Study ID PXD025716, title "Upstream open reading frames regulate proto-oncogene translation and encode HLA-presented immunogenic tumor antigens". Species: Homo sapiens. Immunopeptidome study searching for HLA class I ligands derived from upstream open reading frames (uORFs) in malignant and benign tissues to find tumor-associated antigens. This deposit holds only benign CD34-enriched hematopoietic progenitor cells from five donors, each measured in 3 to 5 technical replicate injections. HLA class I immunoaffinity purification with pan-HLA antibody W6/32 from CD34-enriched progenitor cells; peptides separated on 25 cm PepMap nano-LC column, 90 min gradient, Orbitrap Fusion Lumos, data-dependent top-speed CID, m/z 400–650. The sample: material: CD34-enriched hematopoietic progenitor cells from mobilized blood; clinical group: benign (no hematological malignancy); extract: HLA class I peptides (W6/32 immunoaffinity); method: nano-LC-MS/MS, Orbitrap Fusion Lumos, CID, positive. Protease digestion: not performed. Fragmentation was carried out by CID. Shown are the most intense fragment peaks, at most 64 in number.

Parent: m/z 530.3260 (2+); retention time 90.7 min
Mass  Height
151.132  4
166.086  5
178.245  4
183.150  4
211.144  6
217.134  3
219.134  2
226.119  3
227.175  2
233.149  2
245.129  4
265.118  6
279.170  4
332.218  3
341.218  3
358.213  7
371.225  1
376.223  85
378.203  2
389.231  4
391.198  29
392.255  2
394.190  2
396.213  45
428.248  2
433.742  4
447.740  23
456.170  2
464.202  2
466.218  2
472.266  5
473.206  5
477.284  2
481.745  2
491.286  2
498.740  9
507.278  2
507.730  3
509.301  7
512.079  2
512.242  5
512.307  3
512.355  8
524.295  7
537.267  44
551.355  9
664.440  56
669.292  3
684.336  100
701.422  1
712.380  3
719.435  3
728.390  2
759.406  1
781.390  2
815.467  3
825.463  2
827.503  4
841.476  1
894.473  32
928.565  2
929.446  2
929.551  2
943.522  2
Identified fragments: 227.175 (b2); 233.149 (y2); 341.218 (b3); 378.203 (y3-H2O); 396.213 (y3); 491.286 (y4-H2O); 509.301 (y4); 551.355 (b5); 664.440 (b6); 701.422 (y6-H2O); 719.435 (y6); 815.467 (y7-H2O); 827.503 (b7)
ID: LLNPLIYTL 20%; alternatively LLNPIIYTL 20%; alternatively LINPLIYTI 20%; alternatively ILNPIIYTL 20%
The sequence fits with Ile and with Leu.
Apparently also in the isolation window: PQPDVFPLF (2+, m/z 530.28): 166.086 (y1); 226.119 (b2); 279.170 (y2); 376.223 (y3); 537.267 (b5); 684.336 (b6); 781.390 (b7); 894.473 (b8)